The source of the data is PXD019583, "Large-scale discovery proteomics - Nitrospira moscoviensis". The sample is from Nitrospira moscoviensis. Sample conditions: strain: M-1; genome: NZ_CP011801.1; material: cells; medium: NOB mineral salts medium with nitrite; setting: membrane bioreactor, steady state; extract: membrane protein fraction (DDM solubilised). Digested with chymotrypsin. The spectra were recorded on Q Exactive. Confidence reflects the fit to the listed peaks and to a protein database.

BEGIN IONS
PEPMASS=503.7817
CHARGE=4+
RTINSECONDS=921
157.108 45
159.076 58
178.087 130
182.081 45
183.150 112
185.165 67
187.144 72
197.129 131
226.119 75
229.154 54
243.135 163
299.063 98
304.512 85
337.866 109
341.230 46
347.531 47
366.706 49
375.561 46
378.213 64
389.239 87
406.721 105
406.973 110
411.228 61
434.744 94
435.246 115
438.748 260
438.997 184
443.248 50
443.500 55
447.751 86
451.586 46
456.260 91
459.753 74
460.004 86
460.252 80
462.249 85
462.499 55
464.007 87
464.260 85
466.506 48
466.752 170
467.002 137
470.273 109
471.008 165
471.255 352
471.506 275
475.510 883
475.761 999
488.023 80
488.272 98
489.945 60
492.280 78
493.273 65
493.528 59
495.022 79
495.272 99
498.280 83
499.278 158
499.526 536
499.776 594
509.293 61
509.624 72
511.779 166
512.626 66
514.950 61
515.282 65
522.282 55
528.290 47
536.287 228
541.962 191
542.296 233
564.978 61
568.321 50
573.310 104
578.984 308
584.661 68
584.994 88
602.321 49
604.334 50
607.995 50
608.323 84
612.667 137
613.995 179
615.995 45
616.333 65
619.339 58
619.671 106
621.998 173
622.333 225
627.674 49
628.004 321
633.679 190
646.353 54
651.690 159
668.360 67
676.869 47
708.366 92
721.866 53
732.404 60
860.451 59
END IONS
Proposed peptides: {"RLAERERQLAERDKEL": 0.99}
Modifications: none
Mass error: +2.7 ppm
Bond coverage: 10 of 15
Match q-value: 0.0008
Neutral mass: 2011.098 Da
Order taken from the database: L2-A3, R5-E6, Q8-L9, A10-E11, R12-D13
Ion assignments: 389.24: y3 +KEL, 860.45: y7, 514.95: y12(3+), 619.34: y15(3+) +LAE, 341.23: b3 +RLA, 470.27: b4 +E, 378.21: b6(2+) +RE, 456.26: b7(2+) +R, 304.51: b7(3+), 676.87: b11(2+), 451.59: b11(3+), 541.96: b13(3+) +RD, 584.66: b14(3+) +K, 627.67: b15(3+) +E, 243.14: y2-H2O, 542.30: y9-H2O(2+), 447.75: b7-NH3(2+), 511.78: b8-NH3(2+), 568.32: b9-NH3(2+), 668.36: b11-NH3(2+), 499.28: parent-H2O(4+), 499.53: parent-NH3(4+), 499.78: parent-NH3(4+) M+1, 515.28: y12(3+) M+1, 584.99: b14(3+) M+1, 619.67: y15(3+) M+1